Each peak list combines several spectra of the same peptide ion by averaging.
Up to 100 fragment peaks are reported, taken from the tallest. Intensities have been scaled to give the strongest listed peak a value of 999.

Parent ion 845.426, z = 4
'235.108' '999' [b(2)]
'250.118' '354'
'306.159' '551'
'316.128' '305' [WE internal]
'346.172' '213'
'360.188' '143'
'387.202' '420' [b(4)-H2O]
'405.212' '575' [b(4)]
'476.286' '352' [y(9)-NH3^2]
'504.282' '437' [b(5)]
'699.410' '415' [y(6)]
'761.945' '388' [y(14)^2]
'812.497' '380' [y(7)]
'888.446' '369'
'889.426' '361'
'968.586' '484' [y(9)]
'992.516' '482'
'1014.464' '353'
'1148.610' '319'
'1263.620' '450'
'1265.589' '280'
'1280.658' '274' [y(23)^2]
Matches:
1. SFLGVWENEN[Deamidated]GEQIHDGRNNLGVISLNLPR [likely]
2. SFLGVWEN[Deamidated]ENGEQIHDGRNNLGVISLNLPR [unlikely]
3. SFLGVWENENGEQIHDGRN[Deamidated]NLGVISLNLPR [unlikely]
Source protein: Anaerobic ribonucleoside-triphosphate reductase (nrdD, P28903); Residues: 386-415; Organism: Escherichia coli

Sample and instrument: Source organism: Escherichia coli. Peptide fragmentation: HCD.